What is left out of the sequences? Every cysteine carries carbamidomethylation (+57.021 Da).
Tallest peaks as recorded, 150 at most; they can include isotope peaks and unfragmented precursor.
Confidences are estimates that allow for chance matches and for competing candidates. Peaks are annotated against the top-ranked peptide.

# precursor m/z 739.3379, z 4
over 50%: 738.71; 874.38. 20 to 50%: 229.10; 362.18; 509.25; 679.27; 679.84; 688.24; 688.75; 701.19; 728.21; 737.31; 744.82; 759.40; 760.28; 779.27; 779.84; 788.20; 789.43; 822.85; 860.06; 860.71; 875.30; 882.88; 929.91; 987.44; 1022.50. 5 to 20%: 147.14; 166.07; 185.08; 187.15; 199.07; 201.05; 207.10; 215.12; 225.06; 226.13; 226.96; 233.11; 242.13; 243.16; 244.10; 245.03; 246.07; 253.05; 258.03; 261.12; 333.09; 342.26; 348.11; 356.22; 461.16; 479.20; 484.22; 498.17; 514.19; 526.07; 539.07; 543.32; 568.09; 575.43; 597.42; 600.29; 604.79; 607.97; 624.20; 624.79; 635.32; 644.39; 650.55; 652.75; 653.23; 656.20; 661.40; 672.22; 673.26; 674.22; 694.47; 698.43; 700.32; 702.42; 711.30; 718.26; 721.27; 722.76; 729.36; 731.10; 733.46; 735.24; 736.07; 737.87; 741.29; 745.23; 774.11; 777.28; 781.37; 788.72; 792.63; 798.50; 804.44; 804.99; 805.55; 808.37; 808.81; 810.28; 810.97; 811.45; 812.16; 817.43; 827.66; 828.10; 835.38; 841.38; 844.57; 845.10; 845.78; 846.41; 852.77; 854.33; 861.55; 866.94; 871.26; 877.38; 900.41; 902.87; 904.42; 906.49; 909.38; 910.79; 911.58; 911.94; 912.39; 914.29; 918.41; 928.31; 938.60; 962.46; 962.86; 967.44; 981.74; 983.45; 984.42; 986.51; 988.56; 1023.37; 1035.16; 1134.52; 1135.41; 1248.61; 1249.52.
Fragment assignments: y1+ +K = 147.14, y3+ +SQ = 362.18, y4+ +F = 509.25, y5+ +Y = 672.22, y6+ +S = 759.40, y7+ +D = 874.38, y8+ +L = 987.44, y9+ +F = 1134.52, y10+ +N = 1248.61, y16++ = 911.94, b2+ +HS = 225.06, b13++ = 652.75, b14++ +A = 688.24, b15++ +I = 744.82, b2-H2O+ = 207.10, b16-H2O++ = 779.27, y6+ M+1 = 760.28, y7+ M+1 = 875.30, y8+ M+1 = 988.56, y10+ M+1 = 1249.52
Match: HSTGGTNKDYADGAISMNFLDSYFSQK (99%)
Elemental formula: C128H188N34O45S | Monoisotopic mass: 2953.3189 Da | Precursor error: +1.2 ppm | Matched intensity: 22% | Backbone bonds with an ion: 14 of 26 | Organism: Homo sapiens | Order not fixed by the main ion series: H1-S2, T3-A11, D12-G13, S16-M17, S25-Q26

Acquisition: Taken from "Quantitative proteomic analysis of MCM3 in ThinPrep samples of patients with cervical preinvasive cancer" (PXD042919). The analysed material came from Homo sapiens. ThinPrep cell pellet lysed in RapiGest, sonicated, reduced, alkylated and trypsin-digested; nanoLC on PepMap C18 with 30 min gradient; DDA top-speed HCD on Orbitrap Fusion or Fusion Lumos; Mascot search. Recorded for this sample: material: cervical cytology cells (ThinPrep liquid-based sample); method: Orbitrap Fusion Lumos, DDA. Proteolytic enzyme: trypsin. Fragment m/z values are accurate only to about 0.5.